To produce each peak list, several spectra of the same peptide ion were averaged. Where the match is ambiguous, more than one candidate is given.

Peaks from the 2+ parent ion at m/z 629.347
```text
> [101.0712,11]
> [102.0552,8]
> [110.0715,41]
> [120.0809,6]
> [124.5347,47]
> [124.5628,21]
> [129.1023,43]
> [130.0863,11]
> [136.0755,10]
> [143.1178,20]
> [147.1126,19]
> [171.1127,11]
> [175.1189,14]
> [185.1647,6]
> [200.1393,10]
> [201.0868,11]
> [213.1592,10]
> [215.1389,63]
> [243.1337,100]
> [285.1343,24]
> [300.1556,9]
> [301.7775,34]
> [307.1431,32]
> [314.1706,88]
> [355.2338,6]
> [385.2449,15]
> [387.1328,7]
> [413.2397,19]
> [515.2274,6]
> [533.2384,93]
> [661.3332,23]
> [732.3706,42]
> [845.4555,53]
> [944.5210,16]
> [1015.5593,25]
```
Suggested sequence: LEAVLAKPEC[Carbamidomethyl]K
ID confidence: high, 99%
Also possible: none
Elemental formula: C55H96N14O17S
Explained intensity: 78%
Backbone bonds with an ion: 8 of 10
Source protein: Protein MalY (malY, P23256)
Order taken from the database: L1-E2, P8-E9
Peak annotations:
102.0552 imm. E
129.1023 y1-H2O+
130.0863 y1-NH3+
143.1178 int. AV-CO
147.1126 y1+
171.1127 int. AV
185.1647 int. VL-CO
200.1393 int. AK
201.0868 int. EA
213.1592 int. VL
215.1389 a2+
243.1337 b2+
300.1556 int. EAV
307.1431 y2+
314.1706 b3+
355.2338 int. AVLA
385.2449 a4+
387.1328 int. PEC[Carbamidomethyl]
413.2397 b4+
515.2274 y4-H2O+
533.2384 y4+
661.3332 y5+
732.3706 y6+
845.4555 y7+
944.5210 y8+
1015.5593 y9+

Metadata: Species sampled: Escherichia coli. How were the ions fragmented? By HCD.